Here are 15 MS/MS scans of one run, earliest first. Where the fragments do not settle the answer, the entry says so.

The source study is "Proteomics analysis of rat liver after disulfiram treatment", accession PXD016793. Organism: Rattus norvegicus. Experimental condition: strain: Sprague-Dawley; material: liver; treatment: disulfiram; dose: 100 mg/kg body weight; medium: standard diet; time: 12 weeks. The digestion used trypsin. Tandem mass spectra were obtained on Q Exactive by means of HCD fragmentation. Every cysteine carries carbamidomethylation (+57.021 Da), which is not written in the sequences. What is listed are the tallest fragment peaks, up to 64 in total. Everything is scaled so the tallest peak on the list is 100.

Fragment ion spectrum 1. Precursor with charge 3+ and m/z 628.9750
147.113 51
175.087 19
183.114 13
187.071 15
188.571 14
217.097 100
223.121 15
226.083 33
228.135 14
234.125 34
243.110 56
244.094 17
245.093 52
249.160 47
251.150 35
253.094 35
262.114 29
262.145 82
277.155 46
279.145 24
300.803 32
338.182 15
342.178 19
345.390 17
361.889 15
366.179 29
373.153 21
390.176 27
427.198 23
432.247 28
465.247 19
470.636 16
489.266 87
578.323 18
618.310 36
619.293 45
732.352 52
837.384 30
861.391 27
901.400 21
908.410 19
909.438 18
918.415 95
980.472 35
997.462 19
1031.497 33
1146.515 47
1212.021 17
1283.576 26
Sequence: FNQVLHDIGENEGGIDK
Confidence: 0.99
Peaks accounted for:
mz,ion
147.113,y1
262.145,y2
432.247,y4
489.266,y5
618.310,y6
732.352,y7
861.391,y8
918.415,y9
1031.497,y10
1146.515,y11
1283.576,y12
262.114,b2
390.176,b3
901.400,y9-NH3
245.093,b2-NH3
373.153,b3-NH3
837.384,b7-NH3
234.125,a2
187.071,internal GE
226.083,internal EN-H2O
228.135,internal QV
243.110,internal NQ
244.094,internal EN
251.150,internal LH
253.094,internal HD
342.178,internal NQV
366.179,internal LHD
465.247,internal VLHD

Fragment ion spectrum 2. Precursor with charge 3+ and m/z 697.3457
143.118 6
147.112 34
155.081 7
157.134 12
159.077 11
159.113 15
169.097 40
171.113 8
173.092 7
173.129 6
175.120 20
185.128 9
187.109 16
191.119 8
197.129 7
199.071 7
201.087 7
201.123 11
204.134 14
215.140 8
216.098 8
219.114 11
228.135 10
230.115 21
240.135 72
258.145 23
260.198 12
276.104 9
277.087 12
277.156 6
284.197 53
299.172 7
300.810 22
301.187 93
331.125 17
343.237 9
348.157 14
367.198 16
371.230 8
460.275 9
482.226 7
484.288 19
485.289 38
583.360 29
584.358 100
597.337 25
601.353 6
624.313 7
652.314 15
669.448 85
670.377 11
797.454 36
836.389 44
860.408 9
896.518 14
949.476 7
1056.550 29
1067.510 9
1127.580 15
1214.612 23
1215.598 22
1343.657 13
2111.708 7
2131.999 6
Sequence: VSALTQM[Oxidation]ESACVSIHEALK
Confidence: 0.99
Peaks accounted for:
mz,ion
147.112,y1
260.198,y2
460.275,y4
597.337,y5
299.172,y5++
797.454,y7
896.518,y8
1056.550,y9
1127.580,y10
1214.612,y11
1343.657,y12
860.408,y15++
187.109,b2
258.145,b3
371.230,b4
169.097,b2-H2O
240.135,b3-H2O
159.113,a2
343.237,a4

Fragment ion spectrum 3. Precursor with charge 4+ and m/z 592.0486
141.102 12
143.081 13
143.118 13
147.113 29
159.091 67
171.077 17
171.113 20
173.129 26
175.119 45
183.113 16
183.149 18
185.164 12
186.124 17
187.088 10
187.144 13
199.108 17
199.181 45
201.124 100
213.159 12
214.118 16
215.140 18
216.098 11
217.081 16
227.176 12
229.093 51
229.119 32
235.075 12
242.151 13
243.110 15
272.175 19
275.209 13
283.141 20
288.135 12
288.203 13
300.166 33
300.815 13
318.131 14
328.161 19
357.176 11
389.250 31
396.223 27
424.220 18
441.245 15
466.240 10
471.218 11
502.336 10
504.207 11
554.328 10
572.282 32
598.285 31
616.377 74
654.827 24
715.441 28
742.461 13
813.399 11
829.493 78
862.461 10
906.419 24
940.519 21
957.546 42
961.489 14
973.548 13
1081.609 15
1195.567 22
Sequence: GGNVLITDTWISM[Oxidation]GQEDEKKK
Confidence: 0.90
Peaks accounted for:
mz,ion
147.113,y1
275.209,y2
961.489,y8
1195.567,y10
598.285,y10++
654.827,y11++
906.419,y15++
229.093,b3
328.161,b4
441.245,b5
554.328,b6
424.220,b5-NH3
300.166,a4
318.131,internal TDT
504.207,internal TDTW
159.091,immonium W

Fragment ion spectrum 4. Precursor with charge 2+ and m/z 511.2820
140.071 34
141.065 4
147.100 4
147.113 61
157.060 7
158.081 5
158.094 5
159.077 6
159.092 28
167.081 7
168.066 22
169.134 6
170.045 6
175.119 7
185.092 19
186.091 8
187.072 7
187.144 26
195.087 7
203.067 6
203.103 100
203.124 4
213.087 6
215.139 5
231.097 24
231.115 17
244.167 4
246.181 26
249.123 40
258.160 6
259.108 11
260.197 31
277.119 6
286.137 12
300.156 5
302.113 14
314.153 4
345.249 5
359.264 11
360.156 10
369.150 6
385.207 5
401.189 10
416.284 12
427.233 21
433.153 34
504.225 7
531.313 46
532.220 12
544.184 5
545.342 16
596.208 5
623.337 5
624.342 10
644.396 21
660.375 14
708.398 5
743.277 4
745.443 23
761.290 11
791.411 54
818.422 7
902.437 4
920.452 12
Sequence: EFTIDAVVK
Confidence: 0.99
Peaks accounted for:
mz,ion
147.113,y1
246.181,y2
345.249,y3
416.284,y4
531.313,y5
644.396,y6
745.443,y7
277.119,b2
259.108,b2-H2O
360.156,b3-H2O
249.123,a2
286.137,internal DAV
300.156,internal IDA
385.207,internal DAVV
Probable second peptide in the scan: TEMDWVLK (2+, m/z 511.25): b2 231.097, y2 260.197, y3 359.264, y4 545.342, y5 660.375, y6 791.411, y7 920.452

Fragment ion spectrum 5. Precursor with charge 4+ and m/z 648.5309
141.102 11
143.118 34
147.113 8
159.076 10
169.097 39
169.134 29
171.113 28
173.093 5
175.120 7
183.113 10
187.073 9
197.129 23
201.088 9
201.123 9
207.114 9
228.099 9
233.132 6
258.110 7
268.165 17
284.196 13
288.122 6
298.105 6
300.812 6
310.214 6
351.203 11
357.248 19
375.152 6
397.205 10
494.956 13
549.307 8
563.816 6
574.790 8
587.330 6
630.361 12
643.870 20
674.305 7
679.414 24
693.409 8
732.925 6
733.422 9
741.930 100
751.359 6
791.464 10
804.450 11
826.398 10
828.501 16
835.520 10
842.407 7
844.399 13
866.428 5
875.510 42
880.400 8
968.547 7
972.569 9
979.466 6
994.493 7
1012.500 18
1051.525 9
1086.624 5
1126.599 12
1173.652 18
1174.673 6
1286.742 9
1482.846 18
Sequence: M[Oxidation]ITEHTSNDPYCFVEFYEHR
Confidence: 0.60
Peaks accounted for:
mz,ion
175.120,y1
751.359,y5
880.400,y6
979.466,y7
197.129,b2-CH4SO
233.132,a2
Probable second peptide in the scan: GLLSSAEGEPAVPVLSNHRPPQPLK (4+, m/z 649.11): y1 147.113, b2 171.113, b3 284.196, y3 357.248, y6 679.414, y7 835.520, b9 844.399, y8 972.569, b11 1012.500, y10 1173.652, y13 1482.846

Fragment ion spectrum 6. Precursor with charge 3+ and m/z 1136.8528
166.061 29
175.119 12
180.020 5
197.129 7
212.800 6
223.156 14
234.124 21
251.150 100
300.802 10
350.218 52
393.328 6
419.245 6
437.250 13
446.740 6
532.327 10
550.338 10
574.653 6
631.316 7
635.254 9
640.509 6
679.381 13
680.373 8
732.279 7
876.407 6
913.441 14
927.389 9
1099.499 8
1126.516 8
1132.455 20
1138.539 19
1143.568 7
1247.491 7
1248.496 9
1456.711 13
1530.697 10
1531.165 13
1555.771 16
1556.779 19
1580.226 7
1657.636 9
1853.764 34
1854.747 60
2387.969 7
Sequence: IHVSLEM[Oxidation]SPDFLAVPVGSHEDSHCICGNER
Confidence: 0.90
Peaks accounted for:
mz,ion
175.119,y1
635.254,y5
1132.455,y9
1247.491,y10
1657.636,y14
1853.764,y16
927.389,y16++
251.150,b2
350.218,b3
437.250,b4
550.338,b5
679.381,b6
913.441,b8
1456.711,b13
1555.771,b14
419.245,b4-H2O
532.327,b5-H2O
223.156,a2
197.129,internal VP
1248.496,y10 iso1
1556.779,b14 iso1

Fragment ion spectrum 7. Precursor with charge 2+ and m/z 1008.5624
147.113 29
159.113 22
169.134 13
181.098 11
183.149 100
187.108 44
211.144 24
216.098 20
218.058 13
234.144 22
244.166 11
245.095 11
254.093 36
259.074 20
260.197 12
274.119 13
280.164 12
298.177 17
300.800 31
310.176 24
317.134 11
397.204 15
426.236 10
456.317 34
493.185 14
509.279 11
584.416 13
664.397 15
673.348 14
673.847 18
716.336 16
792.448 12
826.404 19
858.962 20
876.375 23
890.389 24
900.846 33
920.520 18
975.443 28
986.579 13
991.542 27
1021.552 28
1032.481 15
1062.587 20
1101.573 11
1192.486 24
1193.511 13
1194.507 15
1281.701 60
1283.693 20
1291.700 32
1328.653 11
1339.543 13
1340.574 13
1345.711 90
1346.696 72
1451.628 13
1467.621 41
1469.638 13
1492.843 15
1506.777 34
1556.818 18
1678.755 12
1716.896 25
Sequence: SVLPISQTQAAQQGALLYK
Confidence: 0.99
Peaks accounted for:
mz,ion
147.113,y1
310.176,y2
664.397,y6
792.448,y7
920.520,y8
991.542,y9
1062.587,y10
1291.700,y12
1506.777,y14
1716.896,y16
858.962,y16++
187.108,b2
159.113,a2
280.164,internal PIS-H2O
298.177,internal PIS
Probable second peptide in the scan: KTEEDLCVGCFQPIPM[Oxidation]DSSDLKPVLK (3+, m/z 1008.16): y2 260.197, y4 456.317, b6 716.336, b7 876.375, b8 975.443, y9 986.579, b10 1192.486, b12 1467.621

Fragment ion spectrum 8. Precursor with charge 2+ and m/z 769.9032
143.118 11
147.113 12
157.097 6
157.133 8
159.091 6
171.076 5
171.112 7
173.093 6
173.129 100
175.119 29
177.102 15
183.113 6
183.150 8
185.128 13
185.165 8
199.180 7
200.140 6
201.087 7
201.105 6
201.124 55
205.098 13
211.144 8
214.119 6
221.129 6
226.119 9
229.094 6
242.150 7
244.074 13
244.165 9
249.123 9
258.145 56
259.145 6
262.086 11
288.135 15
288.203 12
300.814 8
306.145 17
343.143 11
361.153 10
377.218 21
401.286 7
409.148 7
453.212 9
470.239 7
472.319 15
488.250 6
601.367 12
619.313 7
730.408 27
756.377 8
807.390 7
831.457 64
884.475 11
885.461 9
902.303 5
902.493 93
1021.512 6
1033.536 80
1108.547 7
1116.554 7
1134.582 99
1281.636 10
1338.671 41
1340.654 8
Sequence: SLGFTMATEEAIIR
Confidence: 0.90
Peaks accounted for:
mz,ion
175.119,y1
288.203,y2
401.286,y3
472.319,y4
601.367,y5
730.408,y6
831.457,y7
902.493,y8
1033.536,y9
1134.582,y10
1338.671,y12
201.124,b2
258.145,b3
884.475,y8-H2O
885.461,y8-NH3
183.113,b2-H2O
488.250,b5-H2O
173.129,a2
143.118,internal LG-CO
157.133,internal AI-CO
171.112,internal LG
173.093,internal AT
177.102,internal GF-CO
185.128,internal AI
201.087,internal EA
205.098,internal GF
221.129,internal FT-CO
249.123,internal FT
288.135,internal GFT-H2O
306.145,internal GFT

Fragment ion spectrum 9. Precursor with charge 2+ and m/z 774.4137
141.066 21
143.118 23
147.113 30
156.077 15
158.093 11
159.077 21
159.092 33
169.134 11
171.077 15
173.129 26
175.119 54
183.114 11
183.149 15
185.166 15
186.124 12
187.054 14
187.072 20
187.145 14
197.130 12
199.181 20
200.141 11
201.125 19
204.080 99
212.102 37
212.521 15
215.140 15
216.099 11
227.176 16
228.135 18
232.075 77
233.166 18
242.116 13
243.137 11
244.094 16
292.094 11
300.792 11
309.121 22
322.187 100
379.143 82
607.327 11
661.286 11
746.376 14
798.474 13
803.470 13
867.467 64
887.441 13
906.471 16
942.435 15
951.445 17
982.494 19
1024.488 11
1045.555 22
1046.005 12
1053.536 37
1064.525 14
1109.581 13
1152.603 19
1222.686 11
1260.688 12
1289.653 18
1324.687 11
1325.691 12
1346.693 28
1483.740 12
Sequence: NPNLELPM[Oxidation]LLSYK
Confidence: 0.90
Peaks accounted for:
mz,ion
147.113,y1
867.467,y7
1109.581,y9
1222.686,y10
212.102,b2
803.470,y7-CH4SO
309.121,b3-NH3
Probable second peptide in the scan: CAFMGSLAHGHVADFLVADFR (3+, m/z 774.37): y1 175.119, b2 232.075, y2 322.187, b3 379.143, y8 982.494, y9 1053.536, y10 1152.603, y12 1346.693, y13 1483.740

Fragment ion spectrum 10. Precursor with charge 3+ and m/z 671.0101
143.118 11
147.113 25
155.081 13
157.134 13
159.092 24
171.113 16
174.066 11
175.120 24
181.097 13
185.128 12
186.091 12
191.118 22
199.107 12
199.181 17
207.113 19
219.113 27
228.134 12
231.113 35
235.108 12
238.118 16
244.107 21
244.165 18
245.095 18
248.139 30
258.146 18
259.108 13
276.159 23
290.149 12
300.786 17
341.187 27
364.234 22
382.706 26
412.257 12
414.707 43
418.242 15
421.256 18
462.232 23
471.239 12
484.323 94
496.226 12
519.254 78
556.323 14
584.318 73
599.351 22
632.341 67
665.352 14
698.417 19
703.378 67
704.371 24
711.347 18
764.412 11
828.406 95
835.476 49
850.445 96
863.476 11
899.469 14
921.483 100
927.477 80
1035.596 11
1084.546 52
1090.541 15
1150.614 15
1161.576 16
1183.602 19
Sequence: IIHGYPM[Oxidation]VYAFALGWEK
Confidence: 0.99
Peaks accounted for:
mz,ion
147.113,y1
276.159,y2
462.232,y3
519.254,y4
632.341,y5
703.378,y6
850.445,y7
921.483,y8
1084.546,y9
364.234,b3
421.256,b4
584.318,b5
341.187,b6++
828.406,b7
414.707,b7++
927.477,b8
1090.541,b9
1161.576,b10
258.146,y2-H2O
764.412,b7-CH4SO
863.476,b8-CH4SO
199.181,a2
556.323,a5
143.118,internal LG-CO
157.134,internal AL-CO
171.113,internal LG
185.128,internal AL
191.118,internal AF-CO
207.113,internal YA-CO
219.113,internal AF
235.108,internal YA
244.107,internal GW
245.095,internal PM[Oxidation]
290.149,internal AFA
159.092,immonium W
Probable second peptide in the scan: QFGPTFALDTVHVDPVIR (3+, m/z 671.36): y1 175.120, y4 484.323, y5 599.351, y6 698.417, y7 835.476, y9 1035.596, y10 1150.614

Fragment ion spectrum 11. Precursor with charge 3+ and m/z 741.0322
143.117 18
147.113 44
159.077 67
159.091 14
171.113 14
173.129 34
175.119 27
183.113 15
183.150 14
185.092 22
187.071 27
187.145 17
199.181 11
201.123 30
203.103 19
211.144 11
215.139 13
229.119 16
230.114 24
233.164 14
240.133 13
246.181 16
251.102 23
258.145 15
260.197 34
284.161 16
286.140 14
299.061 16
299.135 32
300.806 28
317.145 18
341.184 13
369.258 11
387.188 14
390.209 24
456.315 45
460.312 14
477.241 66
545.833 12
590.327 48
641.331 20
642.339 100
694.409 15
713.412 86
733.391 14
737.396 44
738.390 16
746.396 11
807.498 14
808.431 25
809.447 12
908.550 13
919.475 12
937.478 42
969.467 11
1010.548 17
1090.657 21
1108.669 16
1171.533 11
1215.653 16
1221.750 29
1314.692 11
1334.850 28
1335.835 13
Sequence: EKFAGGDYTTTLEAFISASGR
Confidence: 0.90
Peaks accounted for:
mz,ion
175.119,y1
390.209,y4
477.241,y5
590.327,y6
737.396,y7
808.431,y8
937.478,y9
258.145,b2
1171.533,b11
919.475,y9-H2O
240.133,b2-H2O
230.114,b4-NH3++

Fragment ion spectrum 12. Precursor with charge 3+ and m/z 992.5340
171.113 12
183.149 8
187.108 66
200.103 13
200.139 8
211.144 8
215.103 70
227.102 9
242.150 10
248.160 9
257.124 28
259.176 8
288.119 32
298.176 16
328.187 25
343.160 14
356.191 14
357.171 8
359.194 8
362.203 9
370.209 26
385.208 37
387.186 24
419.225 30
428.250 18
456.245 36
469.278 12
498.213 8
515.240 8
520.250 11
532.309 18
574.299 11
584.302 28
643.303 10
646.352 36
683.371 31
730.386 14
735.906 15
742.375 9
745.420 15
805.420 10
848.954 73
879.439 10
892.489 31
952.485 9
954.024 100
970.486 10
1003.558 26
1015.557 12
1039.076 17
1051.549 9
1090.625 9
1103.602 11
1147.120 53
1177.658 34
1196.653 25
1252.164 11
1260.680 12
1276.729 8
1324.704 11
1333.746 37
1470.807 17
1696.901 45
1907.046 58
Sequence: DVLGAQVSEAVPLPEHGVSVVFVNLGNTK
Confidence: 0.99
Peaks accounted for:
mz,ion
248.160,y2
362.203,y3
419.225,y4
532.309,y5
646.352,y6
745.420,y7
892.489,y8
1090.625,y10
1177.658,y11
1276.729,y12
1333.746,y13
1470.807,y14
735.906,y14++
1696.901,y16
848.954,y16++
1907.046,y18
954.024,y18++
1003.558,y19++
1039.076,y20++
1103.602,y21++
1147.120,y22++
1196.653,y23++
1260.680,y24++
1324.704,y26++
215.103,b2
328.187,b3
385.208,b4
456.245,b5
584.302,b6
683.371,b7
970.486,b10
1252.164,y24-NH3++
1051.549,b11-H2O
187.108,a2
428.250,a5
171.113,internal LG
183.149,internal PL-CO
200.103,internal AQ
211.144,internal PL
227.102,internal PE
242.150,internal LGA
257.124,internal GAQ
288.119,internal SEA
356.191,internal GAQV
370.209,internal LGAQ
387.186,internal VSEA
520.250,internal PEHGV
574.299,internal PLPEH

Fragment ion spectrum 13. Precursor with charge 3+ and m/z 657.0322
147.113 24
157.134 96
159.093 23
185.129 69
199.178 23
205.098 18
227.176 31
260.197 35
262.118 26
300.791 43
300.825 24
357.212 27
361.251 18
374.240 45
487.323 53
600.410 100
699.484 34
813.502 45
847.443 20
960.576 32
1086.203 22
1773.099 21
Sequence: ALETGVFGAYFNVLINLK
Confidence: 0.90
Peaks accounted for:
mz,ion
147.113,y1
260.197,y2
374.240,y3
487.323,y4
600.410,y5
699.484,y6
960.576,y8
185.129,b2
357.212,y3-NH3
157.134,a2
205.098,internal FG
227.176,internal LI
262.118,internal FN

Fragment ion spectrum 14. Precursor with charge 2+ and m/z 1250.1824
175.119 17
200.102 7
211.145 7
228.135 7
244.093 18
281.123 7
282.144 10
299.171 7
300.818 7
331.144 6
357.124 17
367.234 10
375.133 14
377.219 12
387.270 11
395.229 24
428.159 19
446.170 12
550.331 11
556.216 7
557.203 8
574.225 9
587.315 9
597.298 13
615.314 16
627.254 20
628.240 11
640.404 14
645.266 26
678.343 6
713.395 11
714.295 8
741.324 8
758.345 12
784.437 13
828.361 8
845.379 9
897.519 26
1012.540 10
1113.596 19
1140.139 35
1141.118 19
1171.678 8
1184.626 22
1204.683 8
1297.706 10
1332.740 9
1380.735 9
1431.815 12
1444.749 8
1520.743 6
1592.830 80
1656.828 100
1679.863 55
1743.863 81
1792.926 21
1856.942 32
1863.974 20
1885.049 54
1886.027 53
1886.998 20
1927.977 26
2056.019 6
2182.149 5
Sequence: GYPPSIPADAVVQYDVELIALIR
Confidence: 0.90
Peaks accounted for:
mz,ion
175.119,y1
1204.683,y10
1332.740,y11
1431.815,y12
1885.049,y17
1140.139,y21++
615.314,b6
597.298,b6-H2O
587.315,a6

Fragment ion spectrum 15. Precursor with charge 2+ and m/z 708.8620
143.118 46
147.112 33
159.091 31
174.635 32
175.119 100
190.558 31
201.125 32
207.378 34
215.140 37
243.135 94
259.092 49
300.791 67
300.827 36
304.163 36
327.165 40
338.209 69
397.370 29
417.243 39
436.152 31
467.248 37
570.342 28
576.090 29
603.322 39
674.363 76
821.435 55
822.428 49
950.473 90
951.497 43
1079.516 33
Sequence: [Gln->pyro-Glu]-QLLEEFAWLER
Confidence: 0.99
Peaks accounted for:
mz,ion
175.119,y1
304.163,y2
417.243,y3
603.322,y4
674.363,y5
821.435,y6
950.473,y7
1079.516,y8
338.209,b3
467.248,b4
215.140,internal LE-CO
243.135,internal LE
259.092,internal EE
159.091,immonium W